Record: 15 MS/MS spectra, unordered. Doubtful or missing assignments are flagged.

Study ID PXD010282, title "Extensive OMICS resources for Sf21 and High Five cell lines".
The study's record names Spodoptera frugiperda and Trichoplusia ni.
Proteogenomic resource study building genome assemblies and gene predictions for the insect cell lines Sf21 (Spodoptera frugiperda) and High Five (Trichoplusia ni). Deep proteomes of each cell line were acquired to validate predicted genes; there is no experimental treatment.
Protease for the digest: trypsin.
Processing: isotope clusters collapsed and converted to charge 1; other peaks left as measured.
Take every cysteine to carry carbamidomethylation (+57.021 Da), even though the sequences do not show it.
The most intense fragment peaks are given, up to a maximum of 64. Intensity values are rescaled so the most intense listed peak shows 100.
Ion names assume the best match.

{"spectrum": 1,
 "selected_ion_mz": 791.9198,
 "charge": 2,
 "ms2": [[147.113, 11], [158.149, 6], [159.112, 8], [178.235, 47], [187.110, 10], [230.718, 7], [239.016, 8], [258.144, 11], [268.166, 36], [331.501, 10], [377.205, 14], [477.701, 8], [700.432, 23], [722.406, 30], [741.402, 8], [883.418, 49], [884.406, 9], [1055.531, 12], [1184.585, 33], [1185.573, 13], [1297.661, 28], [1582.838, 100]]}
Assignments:
| m/z | ion |
|---|---|
| 147.113 | y1 +K |
| 377.205 | y3 +TE |
| 700.432 | y6 +PLL |
| 1055.531 | y9 +AFD(+21.98) |
| 1184.585 | y10 +E |
| 1297.661 | y11 +L |
| 187.110 | b2 +VS |
| 883.418 | b8 |
| 258.144 | y2-H2O |
| 268.166 | b3-H2O |
| 159.112 | a2 |
| 1582.838 | precursor |
First choice: VSVLEAFDPLLTEK, carrying a sodium ion in place of a proton (+21.982 Da) at an undetermined site 90%

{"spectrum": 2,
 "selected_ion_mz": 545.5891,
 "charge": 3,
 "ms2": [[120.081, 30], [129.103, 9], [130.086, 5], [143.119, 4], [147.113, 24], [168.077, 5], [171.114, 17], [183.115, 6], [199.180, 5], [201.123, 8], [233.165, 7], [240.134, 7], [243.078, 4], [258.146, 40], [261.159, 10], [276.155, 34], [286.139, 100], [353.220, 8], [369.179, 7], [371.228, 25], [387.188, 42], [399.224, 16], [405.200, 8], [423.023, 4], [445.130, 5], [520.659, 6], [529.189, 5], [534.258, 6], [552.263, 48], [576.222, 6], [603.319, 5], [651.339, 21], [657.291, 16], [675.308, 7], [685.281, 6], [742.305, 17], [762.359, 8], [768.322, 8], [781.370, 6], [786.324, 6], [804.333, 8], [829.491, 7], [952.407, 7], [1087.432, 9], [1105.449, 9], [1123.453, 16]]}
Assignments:
| m/z | ion |
|---|---|
| 147.113 | y1 +K |
| 276.155 | y2 +E |
| 405.200 | y3 +E |
| 552.263 | y4 +F |
| 651.339 | y5 +V |
| 804.333 | y6 +E(+23.96) |
| 1123.453 | y9 +GDF |
| 675.308 | y11++ +LL |
| 171.114 | b2 +IG |
| 286.139 | b3 +D |
| 399.224 | b4 +L |
| 129.103 | y1-H2O |
| 130.086 | y1-NH3 |
| 387.188 | y3-H2O |
| 534.258 | y4-H2O |
| 786.324 | y6-H2O |
| 1105.449 | y9-H2O |
| 143.119 | a2 |
| 258.146 | a3 |
| 371.228 | a4 |
| 529.189 | int(E(+23.96)VFE) |
| 120.081 | immonium F |
First choice: IGDLLGDFEVFEEK, carrying an aluminium ion in place of three protons (+23.958 Da) at an undetermined site 90%

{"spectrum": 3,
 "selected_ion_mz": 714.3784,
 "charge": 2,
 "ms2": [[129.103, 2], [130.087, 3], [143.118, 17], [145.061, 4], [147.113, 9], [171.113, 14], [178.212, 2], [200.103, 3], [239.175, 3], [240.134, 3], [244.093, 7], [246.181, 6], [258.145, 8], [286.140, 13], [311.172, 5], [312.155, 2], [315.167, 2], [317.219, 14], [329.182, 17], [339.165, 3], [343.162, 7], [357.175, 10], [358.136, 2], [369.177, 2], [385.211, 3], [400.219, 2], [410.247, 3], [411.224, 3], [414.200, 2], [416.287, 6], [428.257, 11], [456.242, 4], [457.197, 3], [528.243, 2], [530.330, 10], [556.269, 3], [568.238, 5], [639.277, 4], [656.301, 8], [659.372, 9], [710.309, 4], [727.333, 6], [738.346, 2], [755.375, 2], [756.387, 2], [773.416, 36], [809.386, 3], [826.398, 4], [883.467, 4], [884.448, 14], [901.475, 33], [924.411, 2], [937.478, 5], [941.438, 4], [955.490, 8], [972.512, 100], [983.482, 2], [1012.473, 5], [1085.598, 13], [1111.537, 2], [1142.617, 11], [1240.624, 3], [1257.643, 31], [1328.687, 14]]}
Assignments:
| m/z | ion |
|---|---|
| 147.113 | y1 +K |
| 246.181 | y2 +V |
| 317.219 | y3 +A |
| 416.287 | y4 +V |
| 530.330 | y5 +N |
| 659.372 | y6 +E |
| 773.416 | y7 +N |
| 901.475 | y8 +Q |
| 972.512 | y9 +A |
| 1085.598 | y10 +I |
| 1142.617 | y11 +G |
| 1257.643 | y12 +N(+0.98) |
| 1328.687 | y13 +A |
| 171.113 | b2 +VA |
| 286.140 | b3 +N(+0.98) |
| 343.162 | b4 +G |
| 456.242 | b5 +I |
| 1012.473 | b10 |
| 1111.537 | b11 +V |
| 129.103 | y1-H2O |
| 130.087 | y1-NH3 |
| 756.387 | y7-NH3 |
| 883.467 | y8-H2O |
| 884.448 | y8-NH3 |
| 955.490 | y9-NH3 |
| 1240.624 | y12-NH3 |
| 143.118 | a2 |
| 258.145 | a3 |
| 315.167 | a4 |
| 200.103 | int(AQ) |
| 244.093 | int(NE) |
| 357.175 | int(AN(+0.98)GI) |
| 358.136 | int(NEN) |
| 414.200 | int(ENVA) |
First choice: VAN(+0.98)GIAQNENVAVK 99%
Modifications: deamidation on N3 | Precursor error: +0.4 ppm | Matched intensity: 78%

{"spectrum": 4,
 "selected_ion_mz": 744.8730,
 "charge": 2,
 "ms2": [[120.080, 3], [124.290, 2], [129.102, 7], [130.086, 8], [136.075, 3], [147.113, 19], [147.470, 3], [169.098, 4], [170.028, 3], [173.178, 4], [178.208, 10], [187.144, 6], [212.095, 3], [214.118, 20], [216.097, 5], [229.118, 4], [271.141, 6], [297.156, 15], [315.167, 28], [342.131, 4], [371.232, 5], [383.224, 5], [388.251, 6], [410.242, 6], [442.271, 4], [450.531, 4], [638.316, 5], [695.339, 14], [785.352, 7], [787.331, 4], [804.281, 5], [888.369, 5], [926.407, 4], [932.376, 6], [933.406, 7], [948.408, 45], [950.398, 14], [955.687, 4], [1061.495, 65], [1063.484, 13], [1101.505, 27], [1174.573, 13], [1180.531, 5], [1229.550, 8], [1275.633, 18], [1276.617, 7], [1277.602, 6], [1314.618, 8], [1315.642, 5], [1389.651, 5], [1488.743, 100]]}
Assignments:
| m/z | ion |
|---|---|
| 147.113 | y1 +K |
| 388.251 | y3 +QL |
| 785.352 | y6 +ME(+21.98)D |
| 948.408 | y7 +Y |
| 1061.495 | y8 +I |
| 1174.573 | y9 +I |
| 1275.633 | y10 +T |
| 638.316 | y10++ |
| 1389.651 | y11 +N |
| 695.339 | y11++ |
| 214.118 | b2 +VN |
| 315.167 | b3 +T |
| 1101.505 | b9 |
| 1229.550 | b10 +Q |
| 129.102 | y1-H2O |
| 130.086 | y1-NH3 |
| 371.232 | y3-NH3 |
| 297.156 | b3-H2O |
| 410.242 | b4-H2O |
| 1488.743 | precursor |
| 216.097 | int(NT) |
| 136.075 | immonium Y |
First choice: VNTIIYMEDQLK and a sodium ion in place of a proton (+21.982 Da), position not fixed by the fragments 90%

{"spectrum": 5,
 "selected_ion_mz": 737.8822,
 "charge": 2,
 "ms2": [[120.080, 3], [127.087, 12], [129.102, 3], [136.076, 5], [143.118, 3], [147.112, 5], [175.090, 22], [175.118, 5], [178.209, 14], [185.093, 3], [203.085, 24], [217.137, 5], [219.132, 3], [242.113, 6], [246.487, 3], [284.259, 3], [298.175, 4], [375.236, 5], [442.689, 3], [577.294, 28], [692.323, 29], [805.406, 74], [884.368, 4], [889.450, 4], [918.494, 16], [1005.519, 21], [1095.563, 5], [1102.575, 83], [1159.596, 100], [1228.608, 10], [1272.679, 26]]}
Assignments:
| m/z | ion |
|---|---|
| 175.118 | y1 +R |
| 375.236 | y3 +LS |
| 577.294 | y5 +SD |
| 692.323 | y6 +N(+0.98) |
| 805.406 | y7 +L |
| 918.494 | y8 +I |
| 1005.519 | y9 +S |
| 1102.575 | y10 +P |
| 1159.596 | y11 +G |
| 1272.679 | y12 +I |
| 203.085 | b2 +AM |
| 175.090 | a2 |
| 185.093 | int(PS) |
| 242.113 | int(GPS) |
| 298.175 | int(PSI) |
First choice: AMIGPSILN(+0.98)SDLSR 99%
Modifications: deamidation on N9 | Precursor error: +0.1 ppm | Matched intensity: 84%

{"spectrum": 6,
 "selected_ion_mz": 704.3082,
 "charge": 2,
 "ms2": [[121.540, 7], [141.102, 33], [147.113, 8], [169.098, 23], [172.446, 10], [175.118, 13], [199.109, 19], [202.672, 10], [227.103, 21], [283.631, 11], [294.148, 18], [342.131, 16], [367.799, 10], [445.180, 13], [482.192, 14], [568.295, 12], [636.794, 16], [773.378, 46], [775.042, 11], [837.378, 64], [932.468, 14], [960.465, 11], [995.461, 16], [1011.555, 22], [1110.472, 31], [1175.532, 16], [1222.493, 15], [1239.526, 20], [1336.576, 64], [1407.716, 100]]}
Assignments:
| m/z | ion |
|---|---|
| 147.113 | y1 +K |
| 294.148 | y2 +M(+15.99) |
| 837.378 | y6 |
| 995.461 | y8 +GT |
| 1110.472 | y9 +D |
| 1239.526 | y10 +E |
| 1336.576 | y11 +P |
| 169.098 | b2 +AP |
| 1222.493 | y10-NH3 |
| 141.102 | a2 |
| 199.109 | int(TP) |
| 227.103 | int(PE) |
| 342.131 | int(PED) |
First choice: APEDGTPW(+31.99)EVM(+15.99)K 85%
Modifications: dioxidation on W8 and oxidation on M11 | Precursor error: -0.4 ppm | Matched intensity: 51%

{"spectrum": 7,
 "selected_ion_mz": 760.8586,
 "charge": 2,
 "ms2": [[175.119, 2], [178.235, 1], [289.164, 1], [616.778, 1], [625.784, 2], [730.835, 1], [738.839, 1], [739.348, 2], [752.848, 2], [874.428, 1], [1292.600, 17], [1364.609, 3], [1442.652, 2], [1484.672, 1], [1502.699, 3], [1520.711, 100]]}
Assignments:
| m/z | ion |
|---|---|
| 175.119 | y1 +R |
| 874.428 | y7 |
| 1292.600 | y11 |
| 1520.711 | precursor |
First choice: VEGPLEEQFHTGR, carrying a sodium ion in place of a proton (+21.982 Da) at an undetermined site 40%

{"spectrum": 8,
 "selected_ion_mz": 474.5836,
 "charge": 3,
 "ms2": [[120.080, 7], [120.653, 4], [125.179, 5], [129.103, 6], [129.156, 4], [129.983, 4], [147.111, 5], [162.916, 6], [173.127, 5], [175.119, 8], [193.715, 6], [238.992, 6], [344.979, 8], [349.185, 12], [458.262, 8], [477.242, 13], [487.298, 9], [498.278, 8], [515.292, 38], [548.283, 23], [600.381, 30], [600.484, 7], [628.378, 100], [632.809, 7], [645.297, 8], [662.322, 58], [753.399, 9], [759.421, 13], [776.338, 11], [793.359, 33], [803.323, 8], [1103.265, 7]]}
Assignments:
| m/z | ion |
|---|---|
| 175.119 | y1 +R |
| 349.185 | y3 +SS |
| 477.242 | y4 +Q |
| 548.283 | y5 +A |
| 662.322 | y6 +N |
| 793.359 | y7 +M |
| 632.809 | y12++ |
| 515.292 | b5 |
| 628.378 | b6 +L |
| 759.421 | b7 +M |
| 645.297 | y6-NH3 |
| 776.338 | y7-NH3 |
| 120.080 | b2-NH3++ |
| 487.298 | a5 |
| 600.381 | a6 |
First choice: RVASTLMNAQSSR with an M+1 precursor 99%
Modifications: none | Matched intensity: 78%

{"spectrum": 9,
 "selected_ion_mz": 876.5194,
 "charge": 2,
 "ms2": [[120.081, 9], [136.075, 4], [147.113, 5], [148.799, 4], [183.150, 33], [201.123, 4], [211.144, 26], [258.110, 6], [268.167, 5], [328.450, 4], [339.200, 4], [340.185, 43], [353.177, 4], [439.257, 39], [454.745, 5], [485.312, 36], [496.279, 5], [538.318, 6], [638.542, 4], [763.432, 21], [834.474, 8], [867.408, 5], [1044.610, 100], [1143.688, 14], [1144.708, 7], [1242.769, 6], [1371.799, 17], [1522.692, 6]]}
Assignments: nothing assigned
First choice: unidentified

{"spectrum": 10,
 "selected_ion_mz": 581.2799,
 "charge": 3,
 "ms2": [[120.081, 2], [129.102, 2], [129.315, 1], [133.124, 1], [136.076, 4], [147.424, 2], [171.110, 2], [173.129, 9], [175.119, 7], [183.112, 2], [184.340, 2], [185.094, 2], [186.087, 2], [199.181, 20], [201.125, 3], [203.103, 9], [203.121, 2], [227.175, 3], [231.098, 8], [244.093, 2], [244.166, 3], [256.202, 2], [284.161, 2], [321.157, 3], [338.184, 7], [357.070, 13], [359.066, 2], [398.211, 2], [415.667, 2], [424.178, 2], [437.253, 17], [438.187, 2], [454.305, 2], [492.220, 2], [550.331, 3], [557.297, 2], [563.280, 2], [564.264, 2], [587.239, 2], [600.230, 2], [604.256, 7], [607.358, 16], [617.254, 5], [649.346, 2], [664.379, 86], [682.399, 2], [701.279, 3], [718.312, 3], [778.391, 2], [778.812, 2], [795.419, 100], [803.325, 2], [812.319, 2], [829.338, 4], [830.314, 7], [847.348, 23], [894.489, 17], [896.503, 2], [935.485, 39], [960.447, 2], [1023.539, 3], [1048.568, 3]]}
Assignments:
| m/z | ion |
|---|---|
| 175.119 | y1 +R |
| 338.184 | y2 +Y |
| 437.253 | y3 +V |
| 550.331 | y4 +I |
| 607.358 | y5 +G |
| 664.379 | y6 +G |
| 795.419 | y7 +M |
| 398.211 | y7++ |
| 894.489 | y8 +V |
| 1023.539 | y9 +E |
| 231.098 | b2 +TE |
| 604.256 | b6 |
| 718.312 | b7 +N |
| 847.348 | b8 +E |
| 321.157 | y2-NH3 |
| 778.391 | y7-NH3 |
| 587.239 | b6-NH3 |
| 701.279 | b7-NH3 |
| 829.338 | b8-H2O |
| 830.314 | b8-NH3 |
| 203.103 | a2 |
| 186.087 | int(NA) |
| 244.093 | int(NE) |
| 136.076 | immonium Y |
First choice: TETSNANEVMGGIVYR with an M+1 precursor 99%
Modifications: none | Matched intensity: 69%

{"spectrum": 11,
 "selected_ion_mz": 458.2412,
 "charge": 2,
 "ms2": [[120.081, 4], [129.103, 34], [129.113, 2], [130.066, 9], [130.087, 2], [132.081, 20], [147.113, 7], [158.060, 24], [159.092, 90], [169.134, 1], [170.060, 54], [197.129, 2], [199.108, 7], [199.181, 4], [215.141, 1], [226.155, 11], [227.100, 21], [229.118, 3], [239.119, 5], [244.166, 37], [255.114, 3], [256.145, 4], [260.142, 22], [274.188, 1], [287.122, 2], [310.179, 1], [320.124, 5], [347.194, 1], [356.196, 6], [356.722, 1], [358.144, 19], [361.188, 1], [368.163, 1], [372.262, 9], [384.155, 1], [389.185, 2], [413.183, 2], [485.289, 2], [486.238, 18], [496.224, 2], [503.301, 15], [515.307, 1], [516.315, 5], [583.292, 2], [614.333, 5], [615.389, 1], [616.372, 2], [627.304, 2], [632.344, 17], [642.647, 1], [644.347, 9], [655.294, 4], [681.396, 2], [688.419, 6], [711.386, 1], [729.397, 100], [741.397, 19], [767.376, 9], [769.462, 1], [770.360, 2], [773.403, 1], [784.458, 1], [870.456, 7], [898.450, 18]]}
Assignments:
| m/z | ion |
|---|---|
| 147.113 | y1 +K |
| 244.166 | y2 +P |
| 372.262 | y3 +K |
| 503.301 | y4 +M |
| 632.344 | y5 +E |
| 729.397 | y6 +P |
| 413.183 | b3 +WPE |
| 129.103 | y1-H2O |
| 130.087 | y1-NH3 |
| 226.155 | y2-H2O |
| 485.289 | y4-H2O |
| 614.333 | y5-H2O |
| 711.386 | y6-H2O |
| 356.196 | y6-H2O++ |
| 655.294 | b5-NH3 |
| 256.145 | a2 |
| 260.142 | int(MK) |
| 358.144 | int(PEM) |
| 389.185 | int(EMK) |
| 486.238 | int(PEMK) |
| 583.292 | int(PEMKP) |
| 159.092 | immonium W |
First choice: WPEMKPK 99%
Modifications: none | Precursor error: -0.6 ppm | Matched intensity: 61% | Peptide ends: one end was not made by the enzyme

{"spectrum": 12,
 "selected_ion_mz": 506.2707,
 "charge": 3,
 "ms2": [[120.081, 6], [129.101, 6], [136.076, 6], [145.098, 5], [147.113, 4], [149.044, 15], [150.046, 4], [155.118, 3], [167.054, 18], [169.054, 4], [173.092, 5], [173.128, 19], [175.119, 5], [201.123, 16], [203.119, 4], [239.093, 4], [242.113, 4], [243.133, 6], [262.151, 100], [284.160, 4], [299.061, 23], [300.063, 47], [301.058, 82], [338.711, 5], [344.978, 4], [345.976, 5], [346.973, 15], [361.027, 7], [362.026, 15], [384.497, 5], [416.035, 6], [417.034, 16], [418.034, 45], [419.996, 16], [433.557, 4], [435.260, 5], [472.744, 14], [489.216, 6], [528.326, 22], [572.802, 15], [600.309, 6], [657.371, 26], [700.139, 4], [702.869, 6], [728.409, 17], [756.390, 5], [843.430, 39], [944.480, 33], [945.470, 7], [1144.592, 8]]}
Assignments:
| m/z | ion |
|---|---|
| 147.113 | y1 +K |
| 528.326 | y5 |
| 657.371 | y6 +E |
| 728.409 | y7 +A |
| 843.430 | y8 +N(+0.98) |
| 944.480 | y9 +T |
| 472.744 | y9++ |
| 1144.592 | y11 +SL |
| 572.802 | y11++ |
| 201.123 | b2 +LS |
| 129.101 | y1-H2O |
| 284.160 | b3-H2O |
| 173.128 | a2 |
First choice: LSTASLTN(+0.98)AEGARPK 99%
Modifications: deamidation on N8 | Precursor error: +0.6 ppm | Matched intensity: 30%

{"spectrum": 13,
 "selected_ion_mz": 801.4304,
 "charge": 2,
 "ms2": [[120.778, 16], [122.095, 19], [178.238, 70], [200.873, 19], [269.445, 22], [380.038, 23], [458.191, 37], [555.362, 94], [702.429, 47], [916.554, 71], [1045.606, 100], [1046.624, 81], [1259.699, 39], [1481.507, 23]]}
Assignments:
| m/z | ion |
|---|---|
| 555.362 | y5 |
| 702.429 | y6 +F |
| 916.554 | y8 +TL |
| 1045.606 | y9 +E |
| 1259.699 | y11 +DV |
| 458.191 | b4 |
First choice: DVQDVETLFPGLLR 90%
Modifications: none | Precursor error: +0.1 ppm | Matched intensity: 59% | Peptide ends: one end was not made by the enzyme

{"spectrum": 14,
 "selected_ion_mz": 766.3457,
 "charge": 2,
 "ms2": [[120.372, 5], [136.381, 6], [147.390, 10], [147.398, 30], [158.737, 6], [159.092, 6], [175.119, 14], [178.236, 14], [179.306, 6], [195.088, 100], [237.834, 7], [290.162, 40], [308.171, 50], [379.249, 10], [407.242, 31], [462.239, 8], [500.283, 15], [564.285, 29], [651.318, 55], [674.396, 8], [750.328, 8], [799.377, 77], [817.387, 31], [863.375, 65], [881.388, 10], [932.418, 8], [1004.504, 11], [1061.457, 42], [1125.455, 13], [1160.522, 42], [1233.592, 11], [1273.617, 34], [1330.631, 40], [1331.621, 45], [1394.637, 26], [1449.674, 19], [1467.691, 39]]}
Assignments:
| m/z | ion |
|---|---|
| 175.119 | y1 +R |
| 564.285 | y4 +LM(+15.99)E |
| 881.388 | y6 +W(+15.99)D |
| 1125.455 | y8 +ED |
| 1394.637 | y11 +GLV |
| 195.088 | b2 +HG |
| 308.171 | b3 +L |
| 407.242 | b4 +V |
| 651.318 | b6 +ED |
| 500.283 | y4-CH4SO |
| 817.387 | y6-CH4SO |
| 863.375 | y6-H2O |
| 932.418 | y7-CH4SO |
| 1061.457 | y8-CH4SO |
| 1160.522 | y9-CH4SO |
| 1273.617 | y10-CH4SO |
| 1330.631 | y11-CH4SO |
| 290.162 | b3-H2O |
| 379.249 | a4 |
| 159.092 | immonium W |
First choice: HGLVEDW(+15.99)DLM(+15.99)ER 75%

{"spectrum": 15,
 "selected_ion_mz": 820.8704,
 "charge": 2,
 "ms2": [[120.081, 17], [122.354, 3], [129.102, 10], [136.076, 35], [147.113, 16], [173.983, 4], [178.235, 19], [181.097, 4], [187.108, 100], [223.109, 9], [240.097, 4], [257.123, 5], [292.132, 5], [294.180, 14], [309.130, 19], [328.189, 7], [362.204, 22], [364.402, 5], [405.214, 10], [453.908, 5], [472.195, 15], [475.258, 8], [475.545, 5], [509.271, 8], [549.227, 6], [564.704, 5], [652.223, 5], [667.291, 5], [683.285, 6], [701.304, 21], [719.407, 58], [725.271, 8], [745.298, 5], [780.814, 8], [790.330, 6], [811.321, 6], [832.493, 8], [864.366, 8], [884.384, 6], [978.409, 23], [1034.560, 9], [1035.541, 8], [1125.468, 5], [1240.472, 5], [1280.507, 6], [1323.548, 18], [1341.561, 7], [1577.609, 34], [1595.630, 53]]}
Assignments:
| m/z | ion |
|---|---|
| 187.108 | y2 +PA |
| 309.130 | b3 +(+43.01)-GHA |
| 472.195 | b4 +Y |
| 701.304 | b6 +TQ |
| 864.366 | b7 +Y |
| 978.409 | b8 +N |
| 1125.468 | b9 +F |
| 1341.561 | b11 +DT |
| 683.285 | b6-H2O |
| 1323.548 | b11-H2O |
| 292.132 | int(QY) |
| 120.081 | immonium F |
| 136.076 | immonium Y |
First choice: (+43.01)-GHAYTQYNFDTLPA 85%
Modifications: carbamylation on the N-terminus | Precursor error: -0.3 ppm | Matched intensity: 41%